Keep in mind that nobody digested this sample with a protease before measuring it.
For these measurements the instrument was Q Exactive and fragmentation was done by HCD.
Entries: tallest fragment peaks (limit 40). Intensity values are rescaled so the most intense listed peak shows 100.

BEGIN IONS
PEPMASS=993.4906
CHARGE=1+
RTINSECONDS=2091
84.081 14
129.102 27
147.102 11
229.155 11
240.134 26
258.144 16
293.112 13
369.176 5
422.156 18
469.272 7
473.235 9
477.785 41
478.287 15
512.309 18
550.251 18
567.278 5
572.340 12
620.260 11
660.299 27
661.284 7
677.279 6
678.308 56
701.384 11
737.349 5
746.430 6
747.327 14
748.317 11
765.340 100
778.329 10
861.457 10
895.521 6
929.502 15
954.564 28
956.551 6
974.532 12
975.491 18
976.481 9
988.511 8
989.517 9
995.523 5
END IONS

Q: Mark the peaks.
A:
ion	m/z
y2	229.155
y5	572.340
y6	701.384
b2	293.112
b3	422.156
b4	550.251
b5	678.308
b6	765.340
b5-H2O	660.299
b5-NH3	661.284
b6-H2O	747.327
b6-NH3	748.317
a6	737.349
EK-H2O internal	240.134
EK internal	258.144
EKQS internal	473.235
immonium K-NH3	84.081

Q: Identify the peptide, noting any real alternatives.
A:
  YEEKQSPL, secure, 99%

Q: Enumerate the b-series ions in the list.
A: b2, b3, b4, b5 and b6.

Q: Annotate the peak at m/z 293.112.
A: That's b2 at m/z 293.112, in other words the first 2 residues (YE), charge 1+.

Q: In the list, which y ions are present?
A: y2, y5 and y6.